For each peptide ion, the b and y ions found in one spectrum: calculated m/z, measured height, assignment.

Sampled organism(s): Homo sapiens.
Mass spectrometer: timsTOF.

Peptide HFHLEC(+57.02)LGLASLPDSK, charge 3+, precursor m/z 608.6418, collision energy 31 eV
234.145 / 176 y_2+
412.679 / 703 b_6++
422.194 / 400 b_3+
446.225 / 328 y_4+
469.221 / 791 b_7++
497.732 / 456 b_8++
559.309 / 440 y_5+
646.341 / 791 y_6+
664.320 / 527 b_5+
717.378 / 543 y_7+
824.351 / 999 b_6+
830.462 / 328 y_8+
887.483 / 256 y_9+
994.456 / 360 b_8+
1000.567 / 400 y_10+

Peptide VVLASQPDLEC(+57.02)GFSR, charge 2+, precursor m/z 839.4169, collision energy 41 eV
312.228 / 510 b_3+
383.265 / 622 b_4+
466.241 / 199 y_4+
470.297 / 412 b_5+
598.356 / 370 b_6+
626.271 / 332 y_5+
695.409 / 458 b_7+
755.314 / 147 y_6+
868.398 / 227 y_7+
983.425 / 210 y_8+
1080.478 / 999 y_9+
1208.536 / 503 y_10+
1295.568 / 248 y_11+
1366.606 / 196 y_12+
1479.690 / 171 y_13+

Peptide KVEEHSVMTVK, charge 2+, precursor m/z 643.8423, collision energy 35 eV
246.181 / 699 y_2+
347.229 / 572 y_3+
478.269 / 572 y_4+
486.256 / 999 b_4+
623.315 / 912 b_5+
664.370 / 223 y_6+
801.429 / 475 y_7+
809.415 / 747 b_7+
930.471 / 330 y_8+
940.456 / 611 b_8+
1059.514 / 815 y_9+
1140.572 / 407 b_10+
1158.582 / 766 y_10+

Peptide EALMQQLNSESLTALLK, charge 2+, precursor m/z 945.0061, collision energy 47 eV
260.197 / 350 y_2+
314.171 / 999 b_3+
373.281 / 491 y_3+
444.318 / 570 y_4+
445.212 / 614 b_4+
545.366 / 876 y_5+
573.270 / 587 b_5+
658.450 / 815 y_6+
701.329 / 543 b_6+
745.482 / 999 y_7+
814.413 / 587 b_7+
874.524 / 517 y_8+
961.556 / 754 y_9+
1075.599 / 762 y_10+
1188.683 / 210 y_11+
1316.742 / 237 y_12+

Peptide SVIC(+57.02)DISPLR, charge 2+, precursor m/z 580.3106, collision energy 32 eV
300.192 / 215 b_3+
385.256 / 468 y_3+
472.288 / 434 y_4+
575.249 / 166 b_5+
585.372 / 173 y_5+
700.399 / 622 y_6+
775.365 / 177 b_7+
860.429 / 999 y_7+
973.514 / 189 y_8+

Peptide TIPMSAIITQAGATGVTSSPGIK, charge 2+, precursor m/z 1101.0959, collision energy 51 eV
215.139 / 640 b_2+
414.271 / 999 y_4+
588.335 / 294 y_6+
601.301 / 281 b_6+
689.383 / 346 y_7+
714.385 / 255 b_7+
827.470 / 144 b_8+
845.473 / 712 y_9+
928.517 / 313 b_9+
946.520 / 170 y_10+
1017.557 / 313 y_11+
1074.579 / 340 y_12+
1127.613 / 222 b_11+
1145.616 / 627 y_13+
1374.722 / 320 y_15+
1413.741 / 464 b_15+

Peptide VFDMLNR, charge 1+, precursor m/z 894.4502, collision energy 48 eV
247.144 / 951 b_2+
362.171 / 738 b_3+
402.246 / 571 y_3+
533.286 / 999 y_4+
648.313 / 583 y_5+

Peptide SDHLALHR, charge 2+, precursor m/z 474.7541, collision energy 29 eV
312.178 / 575 y_2+
340.125 / 951 b_3+
425.262 / 896 y_3+
453.209 / 394 b_4+
496.299 / 999 y_4+
524.246 / 345 b_5+
609.383 / 841 y_5+
637.330 / 248 b_6+
746.442 / 333 y_6+

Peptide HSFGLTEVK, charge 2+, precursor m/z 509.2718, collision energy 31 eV
375.224 / 458 y_3+
429.188 / 785 b_4+
476.271 / 320 y_4+
542.272 / 999 b_5+
643.320 / 404 b_6+
772.362 / 305 b_7+
793.445 / 412 y_7+
880.477 / 557 y_8+

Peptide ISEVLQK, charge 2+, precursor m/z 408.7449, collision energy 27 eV
275.171 / 292 y_2+
330.166 / 676 b_3+
388.255 / 414 y_3+
429.234 / 579 b_4+
487.324 / 767 y_4+
616.366 / 505 y_5+
703.398 / 999 y_6+

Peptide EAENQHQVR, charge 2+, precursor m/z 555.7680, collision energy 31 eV
274.187 / 546 y_2+
330.130 / 470 b_3+
402.246 / 999 y_3+
539.305 / 504 y_4+
667.363 / 260 y_5+
709.290 / 344 b_6+
781.406 / 479 y_6+
910.449 / 84 y_7+

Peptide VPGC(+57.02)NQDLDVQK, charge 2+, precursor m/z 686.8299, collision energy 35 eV
489.267 / 631 y_4+
602.351 / 622 y_5+
656.282 / 581 b_6+
771.309 / 999 b_7+
845.436 / 74 y_7+
959.479 / 418 y_8+
999.420 / 213 b_9+